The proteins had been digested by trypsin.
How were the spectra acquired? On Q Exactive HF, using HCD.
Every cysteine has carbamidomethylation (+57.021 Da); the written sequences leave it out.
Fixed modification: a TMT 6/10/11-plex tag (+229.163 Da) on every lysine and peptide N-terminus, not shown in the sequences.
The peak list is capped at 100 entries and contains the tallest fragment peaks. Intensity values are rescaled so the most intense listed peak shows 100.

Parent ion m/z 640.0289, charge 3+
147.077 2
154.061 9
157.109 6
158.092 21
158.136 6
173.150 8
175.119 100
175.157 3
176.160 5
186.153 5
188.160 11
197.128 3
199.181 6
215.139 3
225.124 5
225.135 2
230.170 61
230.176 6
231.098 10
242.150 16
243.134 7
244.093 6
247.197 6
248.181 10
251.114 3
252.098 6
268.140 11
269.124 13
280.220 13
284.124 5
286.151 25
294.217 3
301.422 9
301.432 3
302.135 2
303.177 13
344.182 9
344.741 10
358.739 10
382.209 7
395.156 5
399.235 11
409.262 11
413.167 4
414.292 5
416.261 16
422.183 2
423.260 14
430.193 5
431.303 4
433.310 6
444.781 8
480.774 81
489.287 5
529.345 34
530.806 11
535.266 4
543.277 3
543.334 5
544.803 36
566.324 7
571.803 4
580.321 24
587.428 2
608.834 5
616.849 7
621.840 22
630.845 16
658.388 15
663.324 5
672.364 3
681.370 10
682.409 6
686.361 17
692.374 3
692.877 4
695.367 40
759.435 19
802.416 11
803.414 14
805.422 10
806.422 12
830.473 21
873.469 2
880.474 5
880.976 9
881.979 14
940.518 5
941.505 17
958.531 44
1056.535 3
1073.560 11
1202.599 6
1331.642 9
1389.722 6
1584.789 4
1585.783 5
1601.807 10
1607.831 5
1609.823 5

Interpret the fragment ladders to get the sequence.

Converting the precursor at m/z 640.0289 (3+) to neutral mass gives 1917.065 Da.

y ladder from the C-terminus, baseline water + proton = 19.018:
y1 175.119: +156.101 = R
y2 303.177: +128.058 = Q
y3 416.261: +113.084 = L/I
y4 529.345: +113.084 = L/I
y5 658.388: +129.043 = E
y6 759.435: +101.047 = T
y7 830.473: +71.038 = A
y8 958.531: +128.058 = Q
y9 1073.560: +115.029 = D
y10 1202.599: +129.039 = E
y11 1331.642: +129.043 = E
From the end of the y ladder to the whole peptide (MH+): 586.43 = K(+229.16) with the terminal +229.16

b series from the N-terminal end, starting value H+ (1.007):
b1 587.428: +586.421 = K(+229.16) with the terminal +229.16
b? 1389.722: +802.294 = a gap, not read here

The sequence assigned to this spectrum is KEEDQATEILQR, and its computed mass is 1917.057 Da. Telling L from I takes more than these masses.

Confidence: confident
Matched peaks: y1 (175.12), y2 (303.18), y3 (416.26), y4 (529.35), y5 (658.39), y6 (759.44), y7 (830.47), y8 (958.53), y9 (1073.56), y10 (1202.60), y11 (1331.64), b1 (587.43), b1++ (294.22), b2++ (358.74), b3++ (423.26), b4++ (480.77), b5++ (544.80), b6++ (580.32), b7++ (630.85), b8 (1389.72), b8++ (695.37), y1-H2O (157.11), y1-NH3 (158.09), y2-NH3 (286.15), y3-NH3 (399.24), y8-H2O (940.52), y8-NH3 (941.51), y9-NH3 (1056.54), b6-NH3++ (571.80), b7-H2O++ (621.84), b8-H2O++ (686.36), int(EI-CO) (215.14), int(EI-H2O) (225.12), int(TE) (231.10), int(LQ) (242.15), int(EI) (243.13), int(DQ) (244.09), int(ATE-H2O) (284.12), int(ATE) (302.14), int(TEI) (344.18), int(QATE) (430.19), tag ion (230.17)
Probably co-isolated: AIEREEGQLQLCSR (3+, m/z 640.01): b2 (414.29), y3 (422.18), y4 (535.27), b3 (543.33), y5 (663.32)